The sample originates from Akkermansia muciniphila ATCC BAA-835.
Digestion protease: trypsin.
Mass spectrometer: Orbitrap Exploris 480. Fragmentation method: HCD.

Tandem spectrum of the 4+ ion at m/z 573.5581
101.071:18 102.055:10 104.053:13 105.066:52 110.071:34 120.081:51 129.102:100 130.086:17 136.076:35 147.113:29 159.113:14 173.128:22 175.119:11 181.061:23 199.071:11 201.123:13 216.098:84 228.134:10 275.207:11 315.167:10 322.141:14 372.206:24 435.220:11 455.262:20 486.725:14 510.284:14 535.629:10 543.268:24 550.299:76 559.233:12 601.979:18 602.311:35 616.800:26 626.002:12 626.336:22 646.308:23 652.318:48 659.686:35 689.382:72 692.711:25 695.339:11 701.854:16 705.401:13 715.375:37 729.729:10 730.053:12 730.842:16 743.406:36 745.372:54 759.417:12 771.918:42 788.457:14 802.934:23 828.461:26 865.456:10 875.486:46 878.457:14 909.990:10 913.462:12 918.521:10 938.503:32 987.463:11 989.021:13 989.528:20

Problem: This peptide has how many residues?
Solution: 20 amino acid residues.

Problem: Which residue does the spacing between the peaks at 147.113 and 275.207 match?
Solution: With a residue mass of 128.095, lysine (K) matches the gap of 128.094.

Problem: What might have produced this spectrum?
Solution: SQVTGYLLSKDYRDGAYVKK (99%)

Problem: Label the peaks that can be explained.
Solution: y1-H2O at 129.102; b2 at 216.098; y9++ at 550.299; y13++ at 771.918; y12++ at 715.375; immonium Y at 136.076; y17+++ at 659.686; y16++ at 938.503; y1 at 147.113; y14++ at 828.461; y18+++ at 692.711; y16+++ iso1 at 626.336; y17++ iso1 at 989.528; immonium Q at 101.071; y1-NH3 at 130.086; TGY internal at 322.141; y17++ at 989.021; y16+++ at 626.002; TGYL internal at 435.220; b2-NH3 at 199.071; y2 at 275.207; b3 at 315.167; y15++ at 909.990; y8-H2O at 918.521
Likely co-fragmented peptide: TAKTEDVVSVGDVVTAK, 3+, precursor 573.65. Ions: b6 at 646.308; y7 at 689.382; b7 at 745.372; y8 at 788.457; y9 at 875.486